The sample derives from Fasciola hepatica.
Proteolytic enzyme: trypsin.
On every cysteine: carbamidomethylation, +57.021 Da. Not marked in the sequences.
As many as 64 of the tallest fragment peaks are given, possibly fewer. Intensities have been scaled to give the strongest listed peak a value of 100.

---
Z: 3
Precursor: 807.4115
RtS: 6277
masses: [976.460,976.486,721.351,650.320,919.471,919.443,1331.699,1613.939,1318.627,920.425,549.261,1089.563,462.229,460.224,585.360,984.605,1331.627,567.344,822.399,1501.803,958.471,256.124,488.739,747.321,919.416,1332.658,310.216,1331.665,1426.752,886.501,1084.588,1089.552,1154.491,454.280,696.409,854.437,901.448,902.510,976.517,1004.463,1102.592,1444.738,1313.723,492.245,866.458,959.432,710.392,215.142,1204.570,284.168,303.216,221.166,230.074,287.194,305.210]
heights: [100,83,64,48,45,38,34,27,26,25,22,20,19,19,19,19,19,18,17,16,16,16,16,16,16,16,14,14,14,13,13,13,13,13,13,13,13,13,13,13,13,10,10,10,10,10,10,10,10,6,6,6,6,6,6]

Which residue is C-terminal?
R, that is, arginine.

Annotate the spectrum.
* 462.229 = y4
* 549.261 = y5
* 650.320 = y6
* 721.351 = y7
* 822.399 = y8
* 919.443 = y9
* 460.224 = y9 2+
* 976.460 = y10
* 488.739 = y10 2+
* 1089.552 = y11
* 1204.570 = y12
* 1318.627 = y13
* 215.142 = b2
* 585.360 = b6
* 1102.592 = b11
* 1331.665 = b13
* 1444.738 = b14
* 1501.803 = b15
* 901.448 = y9-H2O
* 958.471 = y10-H2O
* 959.432 = y10-NH3
* 310.216 = b3-H2O
* 567.344 = b6-H2O
* 1084.588 = b11-H2O
* 1426.752 = b14-H2O
* 1332.658 = b13 13C

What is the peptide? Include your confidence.
LTLSGIESTTVNDIGPTATSGTER (0.99)

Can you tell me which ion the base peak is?
The annotation at m/z 976.460 is y10, which stands for the last 10 residues (GPTATSGTER), charge 1+.

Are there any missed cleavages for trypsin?
No missed cleavages.